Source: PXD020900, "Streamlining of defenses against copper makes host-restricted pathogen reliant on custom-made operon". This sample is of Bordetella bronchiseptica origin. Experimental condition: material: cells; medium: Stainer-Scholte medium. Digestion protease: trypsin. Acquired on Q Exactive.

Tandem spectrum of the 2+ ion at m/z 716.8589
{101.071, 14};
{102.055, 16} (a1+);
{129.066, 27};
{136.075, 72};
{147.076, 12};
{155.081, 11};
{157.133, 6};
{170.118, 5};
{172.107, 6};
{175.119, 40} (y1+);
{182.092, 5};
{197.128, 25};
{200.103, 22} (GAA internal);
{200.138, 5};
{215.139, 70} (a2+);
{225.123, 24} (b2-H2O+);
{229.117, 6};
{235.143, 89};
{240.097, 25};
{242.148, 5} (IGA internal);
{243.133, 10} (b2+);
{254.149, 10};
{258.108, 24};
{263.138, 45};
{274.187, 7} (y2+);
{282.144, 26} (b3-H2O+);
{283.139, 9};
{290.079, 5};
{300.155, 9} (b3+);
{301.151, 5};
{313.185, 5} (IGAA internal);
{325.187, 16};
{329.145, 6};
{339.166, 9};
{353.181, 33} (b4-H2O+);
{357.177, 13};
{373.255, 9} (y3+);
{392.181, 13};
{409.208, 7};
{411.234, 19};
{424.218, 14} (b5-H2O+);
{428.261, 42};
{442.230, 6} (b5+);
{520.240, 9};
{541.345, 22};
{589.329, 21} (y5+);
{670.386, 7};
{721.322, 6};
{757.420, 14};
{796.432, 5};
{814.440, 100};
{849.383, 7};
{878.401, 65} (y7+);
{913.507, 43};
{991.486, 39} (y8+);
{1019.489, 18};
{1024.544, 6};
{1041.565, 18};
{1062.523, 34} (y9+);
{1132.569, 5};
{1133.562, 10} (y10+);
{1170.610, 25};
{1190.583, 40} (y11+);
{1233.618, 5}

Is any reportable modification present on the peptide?
Yes. The peptide carries the following: carbamidomethylation on C7.

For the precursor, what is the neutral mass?
A neutral mass of 1431.703 Da follows from (m/z − 1.00728) × 2.

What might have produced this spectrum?
EIGAALC[Carbamidomethyl]ESEVVR - high
Likely co-fragmented peptide: YVEQVGSELPGVR, charge 2, m/z 716.87; its peaks: b2+ 263.138, b3+ 392.181, y4+ 428.261, b4+ 520.240, y5+ 541.345, y6+ 670.386, y7+ 757.420, y8+ 814.440, y9+ 913.507, y10+ 1041.565, y11+ 1170.610